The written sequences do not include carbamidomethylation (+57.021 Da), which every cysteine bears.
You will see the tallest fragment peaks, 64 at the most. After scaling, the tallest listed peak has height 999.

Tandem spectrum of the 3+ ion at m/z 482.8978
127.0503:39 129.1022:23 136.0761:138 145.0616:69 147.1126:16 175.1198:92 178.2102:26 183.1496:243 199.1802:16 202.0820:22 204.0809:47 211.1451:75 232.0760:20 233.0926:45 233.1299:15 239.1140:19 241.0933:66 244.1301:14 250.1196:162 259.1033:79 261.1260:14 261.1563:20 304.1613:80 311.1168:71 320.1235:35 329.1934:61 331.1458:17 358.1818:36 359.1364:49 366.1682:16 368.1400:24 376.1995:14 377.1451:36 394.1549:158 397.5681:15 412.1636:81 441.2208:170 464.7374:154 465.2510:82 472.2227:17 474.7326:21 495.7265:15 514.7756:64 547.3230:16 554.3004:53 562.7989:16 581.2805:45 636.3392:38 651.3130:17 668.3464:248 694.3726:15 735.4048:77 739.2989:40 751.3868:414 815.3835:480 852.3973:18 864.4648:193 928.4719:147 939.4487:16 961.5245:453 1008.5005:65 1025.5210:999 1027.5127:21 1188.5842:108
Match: GSNYPIM[+15.9949]NLHER [0.99]
Formula: C61H95N19O20S; Calculated monoisotopic mass: 1445.6721 Da; Matched intensity: 75%; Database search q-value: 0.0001; Order taken from the database: G1-S2
Peak identities:
| m/z | ion |
|---|---|
| 127.0503 | b2-H2O |
| 136.0761 | imm. Y |
| 145.0616 | b2 |
| 175.1198 | y1 |
| 183.1496 | int PI-CO |
| 202.0820 | int SN |
| 211.1451 | int PI |
| 233.1299 | int YP-CO |
| 241.0933 | b3-H2O |
| 259.1033 | b3 |
| 261.1260 | int YP |
| 304.1613 | y2 |
| 358.1818 | int PIM[+15.9949] |
| 441.2208 | y3 |
| 464.7374 | y7++ |
| 472.2227 | int PIM[+15.9949]N |
| 554.3004 | y4 |
| 651.3130 | y5-NH3 |
| 668.3464 | y5 |
| 751.3868 | y6-CH4SO |
| 815.3835 | y6 |
| 864.4648 | y7-CH4SO |
| 928.4719 | y7 |
| 961.5245 | y8-CH4SO |
| 1008.5005 | y8-NH3 |
| 1025.5210 | y8 |
| 1188.5842 | y9 |

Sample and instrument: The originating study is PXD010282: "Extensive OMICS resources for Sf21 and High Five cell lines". The study's record names Spodoptera frugiperda and Trichoplusia ni. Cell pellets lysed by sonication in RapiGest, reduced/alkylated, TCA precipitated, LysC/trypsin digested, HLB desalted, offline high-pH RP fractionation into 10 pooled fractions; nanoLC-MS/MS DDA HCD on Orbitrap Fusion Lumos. The sample: strain: High Five; material: cells; extract: tryptic peptides, high pH reversed-phase prefractionated; method: MaxQuant Andromeda peak list, HCD FTMS. The peptides come from proteins digested with trypsin. These are deconvoluted peaks, so an ion of higher charge, the precursor included, can appear at its 1+ m/z.